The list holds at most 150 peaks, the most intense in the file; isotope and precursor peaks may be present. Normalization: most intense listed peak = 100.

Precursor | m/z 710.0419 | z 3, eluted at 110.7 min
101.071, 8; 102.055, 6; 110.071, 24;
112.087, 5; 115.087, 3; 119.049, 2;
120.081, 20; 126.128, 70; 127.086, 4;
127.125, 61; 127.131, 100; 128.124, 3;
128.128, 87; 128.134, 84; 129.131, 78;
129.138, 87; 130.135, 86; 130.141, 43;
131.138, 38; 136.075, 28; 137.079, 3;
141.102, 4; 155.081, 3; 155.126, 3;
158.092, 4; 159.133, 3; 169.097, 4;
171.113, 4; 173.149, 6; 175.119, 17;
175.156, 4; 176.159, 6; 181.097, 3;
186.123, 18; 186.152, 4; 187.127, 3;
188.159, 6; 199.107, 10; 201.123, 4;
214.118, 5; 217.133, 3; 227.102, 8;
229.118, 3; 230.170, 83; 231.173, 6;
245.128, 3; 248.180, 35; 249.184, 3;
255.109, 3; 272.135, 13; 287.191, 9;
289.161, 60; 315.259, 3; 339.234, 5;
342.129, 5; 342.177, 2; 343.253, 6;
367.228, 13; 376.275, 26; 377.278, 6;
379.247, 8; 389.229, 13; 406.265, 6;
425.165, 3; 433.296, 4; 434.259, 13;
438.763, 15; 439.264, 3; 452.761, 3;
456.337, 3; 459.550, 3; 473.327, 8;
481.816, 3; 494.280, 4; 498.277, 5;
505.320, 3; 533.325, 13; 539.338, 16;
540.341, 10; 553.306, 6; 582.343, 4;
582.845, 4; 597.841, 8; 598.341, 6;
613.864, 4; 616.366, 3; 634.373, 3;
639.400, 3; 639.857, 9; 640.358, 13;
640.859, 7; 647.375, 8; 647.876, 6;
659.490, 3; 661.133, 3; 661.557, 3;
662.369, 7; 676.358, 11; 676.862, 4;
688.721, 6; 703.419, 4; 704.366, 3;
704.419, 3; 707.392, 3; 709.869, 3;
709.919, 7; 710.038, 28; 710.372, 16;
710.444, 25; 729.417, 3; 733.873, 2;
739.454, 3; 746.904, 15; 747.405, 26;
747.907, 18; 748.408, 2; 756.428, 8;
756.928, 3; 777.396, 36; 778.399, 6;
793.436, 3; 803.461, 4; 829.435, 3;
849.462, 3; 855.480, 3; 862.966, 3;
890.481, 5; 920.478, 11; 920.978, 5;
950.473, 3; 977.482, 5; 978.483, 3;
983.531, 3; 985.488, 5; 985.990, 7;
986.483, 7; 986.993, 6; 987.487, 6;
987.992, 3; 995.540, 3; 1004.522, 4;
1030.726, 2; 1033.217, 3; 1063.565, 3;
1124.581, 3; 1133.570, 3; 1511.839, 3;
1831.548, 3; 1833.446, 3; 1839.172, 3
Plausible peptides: {"[+229.1629]-GFVEDLNESFK[+229.1629]DNR": "99%"}
Modifications: a TMT 6/10/11-plex tag on the N-terminus and a TMT 6/10/11-plex tag on K11
Calculated monoisotopic mass: 2127.1002 Da
Mass error: +1.7 ppm
Explained intensity: 63%
Backbone bonds with an ion: 11 of 13
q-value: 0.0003
Source protein: Protein disulfide-isomerase TMX3 (Tmx3, Q8BXZ1)
Precursor neutral mass: 2127.104 Da
Residues the ladder does not order: S9-K11
Fragment ions: 127.131: reporter ion, 129.138: reporter ion, 128.128: reporter ion, 130.135: reporter ion, 128.134: reporter ion, 230.170: tag ion, 129.131: reporter ion, 126.128: reporter ion, 127.125: reporter ion, 289.161: y(2), 130.141: reporter ion, 131.138: reporter ion, 777.396: b(5), 710.038: p^3, 120.081: imm(F), 175.119: y(1), 710.372: p^3 M+1, 434.259: b(2), 533.325: b(3), 272.135: y(2)-NH3, 676.358: y(9)^2, 920.478: b(12)^2, 287.191: b(1), 662.369: b(4), 406.265: a(2), 102.055: imm(E), 231.173: tag ion M+1, 778.399: b(5) M+1, 890.481: b(6), 498.277: y(6)^2, 112.087: imm(R-NH3), 920.978: b(12)^2 M+1, 158.092: y(1)-NH3, 676.862: y(9)^2 M+1, 1004.522: b(7), 704.366: p-NH3^3, 1133.570: b(8), 707.392: int SFK[+229.1629]D, 995.540: y(6), 862.966: b(11)^2, 634.373: a(4), 128.124: reporter ion, 1124.581: y(7), 733.873: y(10)^2

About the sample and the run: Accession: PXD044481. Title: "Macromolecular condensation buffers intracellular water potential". The analysed material came from Mus musculus. Sample details: material: primary lung fibroblasts; tmt channels: control, hypoosmotic, hyperosmotic, low temperature, high temperature (duplicates) mixed in one run. Protein cleavage by trypsin. The fragmentation method was HCD, and the measurements were made on Q Exactive.